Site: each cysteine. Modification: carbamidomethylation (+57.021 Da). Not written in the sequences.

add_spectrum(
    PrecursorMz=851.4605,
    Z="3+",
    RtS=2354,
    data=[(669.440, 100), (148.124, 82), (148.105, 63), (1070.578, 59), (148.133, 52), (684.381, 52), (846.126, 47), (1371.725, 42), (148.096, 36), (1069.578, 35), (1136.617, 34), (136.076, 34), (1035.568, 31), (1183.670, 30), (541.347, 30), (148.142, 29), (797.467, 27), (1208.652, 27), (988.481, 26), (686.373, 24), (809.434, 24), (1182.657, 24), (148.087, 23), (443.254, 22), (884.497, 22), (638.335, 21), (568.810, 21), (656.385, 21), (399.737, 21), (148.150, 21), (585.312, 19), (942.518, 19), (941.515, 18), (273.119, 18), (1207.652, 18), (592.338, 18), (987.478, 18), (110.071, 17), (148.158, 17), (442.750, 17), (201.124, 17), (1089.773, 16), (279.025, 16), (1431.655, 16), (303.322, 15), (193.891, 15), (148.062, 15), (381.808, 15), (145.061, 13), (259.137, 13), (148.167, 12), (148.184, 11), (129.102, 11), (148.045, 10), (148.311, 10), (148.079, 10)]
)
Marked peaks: y(6) at 669.440, y(10) at 1035.568, y(11) +T at 1136.617, y(11)(2+) at 568.810, y(12) +A at 1207.652, b(7) at 585.312, b(8) +V at 684.381, b(9) +L at 797.467, b(10) +S at 884.497, b(10)(2+) at 442.750, b(11) +G at 941.515, b(12) +Q at 1069.578, b(13) +L at 1182.657, y(1)-H2O at 129.102, a(8) at 656.385, SGQ internal at 273.119, imm H at 110.071, imm Y at 136.076, b(11) isotope at 942.518, b(13) isotope at 1183.670
Matches: {"RSGAGVGVLSGQLYATGGHDGPLVRK": "90%"}
PTMs: none
Formula: C110H182N36O34
Mass error: -0.9 ppm
Backbone bonds with an ion: 11 of 25
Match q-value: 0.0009
From protein: Kelch-like protein 3 (KLHL3, Q9UH77)
Organism: Homo sapiens

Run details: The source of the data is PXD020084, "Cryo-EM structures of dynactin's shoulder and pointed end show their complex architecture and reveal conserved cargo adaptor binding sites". This one is from Homo sapiens. The protease used was trypsin. The peptides were measured on Orbitrap Fusion Lumos.